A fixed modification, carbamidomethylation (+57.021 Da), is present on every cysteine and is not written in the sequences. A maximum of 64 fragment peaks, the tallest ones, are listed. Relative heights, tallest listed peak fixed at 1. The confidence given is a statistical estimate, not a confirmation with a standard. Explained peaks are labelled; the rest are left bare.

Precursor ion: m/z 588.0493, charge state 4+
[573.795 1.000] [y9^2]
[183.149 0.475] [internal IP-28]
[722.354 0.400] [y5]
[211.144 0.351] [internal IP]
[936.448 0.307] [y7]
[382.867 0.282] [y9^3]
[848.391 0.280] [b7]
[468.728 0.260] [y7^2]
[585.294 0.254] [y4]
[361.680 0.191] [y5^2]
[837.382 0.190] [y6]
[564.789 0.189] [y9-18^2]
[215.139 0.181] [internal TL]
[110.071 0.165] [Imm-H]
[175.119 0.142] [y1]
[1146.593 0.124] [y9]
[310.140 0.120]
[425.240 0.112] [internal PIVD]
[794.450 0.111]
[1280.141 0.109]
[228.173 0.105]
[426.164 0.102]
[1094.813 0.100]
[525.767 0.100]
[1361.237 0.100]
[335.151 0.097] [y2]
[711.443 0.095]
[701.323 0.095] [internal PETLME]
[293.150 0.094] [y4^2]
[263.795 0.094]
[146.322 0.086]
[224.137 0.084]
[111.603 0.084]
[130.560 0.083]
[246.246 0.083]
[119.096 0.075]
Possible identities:
* FPETLMEIEIPIVDHHICR	probable
Molecular formula: C105H165N27O30S2
Calculated monoisotopic mass: 2348.1657 Da
Error: +1.0 ppm
Matched intensity: 77%
Cleavages seen: 8 of 18
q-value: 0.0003
Precursor neutral mass: 2348.168 Da
Order not fixed by the main ion series: F1-E7, I8-I10, P11-I12, H16-I17

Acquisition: Protein cleavage by trypsin. Which instrument? Q Exactive.